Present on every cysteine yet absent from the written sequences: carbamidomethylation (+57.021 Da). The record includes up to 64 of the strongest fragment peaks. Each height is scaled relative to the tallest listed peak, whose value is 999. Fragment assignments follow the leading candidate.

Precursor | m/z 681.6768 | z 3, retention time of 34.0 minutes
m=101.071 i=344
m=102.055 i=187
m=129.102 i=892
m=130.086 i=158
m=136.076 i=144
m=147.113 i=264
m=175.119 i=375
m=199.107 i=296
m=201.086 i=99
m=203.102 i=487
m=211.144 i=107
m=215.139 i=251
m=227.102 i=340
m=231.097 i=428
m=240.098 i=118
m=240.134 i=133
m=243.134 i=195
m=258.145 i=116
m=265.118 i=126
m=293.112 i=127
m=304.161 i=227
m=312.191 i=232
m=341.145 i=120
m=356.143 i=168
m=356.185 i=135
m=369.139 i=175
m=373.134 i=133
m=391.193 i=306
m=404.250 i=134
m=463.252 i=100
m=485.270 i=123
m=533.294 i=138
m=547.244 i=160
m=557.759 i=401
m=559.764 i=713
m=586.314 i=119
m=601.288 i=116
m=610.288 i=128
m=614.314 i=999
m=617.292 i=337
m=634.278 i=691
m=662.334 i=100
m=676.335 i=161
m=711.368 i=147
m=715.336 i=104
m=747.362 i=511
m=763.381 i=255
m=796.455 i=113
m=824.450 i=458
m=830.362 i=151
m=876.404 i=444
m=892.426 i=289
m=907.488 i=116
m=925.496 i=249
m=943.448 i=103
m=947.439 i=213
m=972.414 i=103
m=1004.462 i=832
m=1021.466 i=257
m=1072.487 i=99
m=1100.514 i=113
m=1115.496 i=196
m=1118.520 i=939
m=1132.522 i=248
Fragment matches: 147.113: y1+, 404.250: y3+, 533.294: y4+, 662.334: y5+, 763.381: y6+, 892.426: y7+, 1021.466: y8+, 1118.520: y9+, 559.764: y9++, 610.288: y10++, 485.270: b5+, 614.314: b6+, 711.368: b7+, 356.185: b7++, 824.450: b8+, 925.496: b9+, 463.252: b9++, 129.102: y1-H2O+, 130.086: y1-NH3+, 258.145: y2-H2O+, 1100.514: y9-H2O+, 601.288: y10-H2O++, 199.107: b4-NH3++, 907.488: b9-H2O+, 586.314: a6+, 796.455: a8+, 201.086: internal-AE, 203.102: internal-ET-CO, 211.144: internal-PL, 215.139: internal-LT, 227.102: internal-EP, 231.097: internal-ET, 312.191: internal-PLT, 356.143: internal-PEE, 373.134: internal-DGAE, 102.055: imm(E)
Hits:
* KIDGAEPLTPEETEEKEK	secure
PTMs: none; Theoretical neutral mass: 2042.0055 Da; Precursor error: +1.5 ppm; Bonds covered: 12 of 17; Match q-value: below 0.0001; Protein match: SWI/SNF-related matrix-associated actin-dependent regulator of chromatin subfamily A member 1 (SMARCA1, P28370); Protein positions: 822-839; Observed mass: 2042.009 Da

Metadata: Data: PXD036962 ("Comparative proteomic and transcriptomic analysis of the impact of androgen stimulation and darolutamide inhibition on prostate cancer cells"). The analysed material came from Homo sapiens. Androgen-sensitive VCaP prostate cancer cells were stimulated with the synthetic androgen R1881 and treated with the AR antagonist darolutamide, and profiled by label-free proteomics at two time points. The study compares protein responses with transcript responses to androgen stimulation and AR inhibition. Experimental condition: strain: VCaP; material: prostate cancer cell line. Protein digestion was performed with trypsin. MS/MS on Q Exactive Plus, fragmentation by HCD.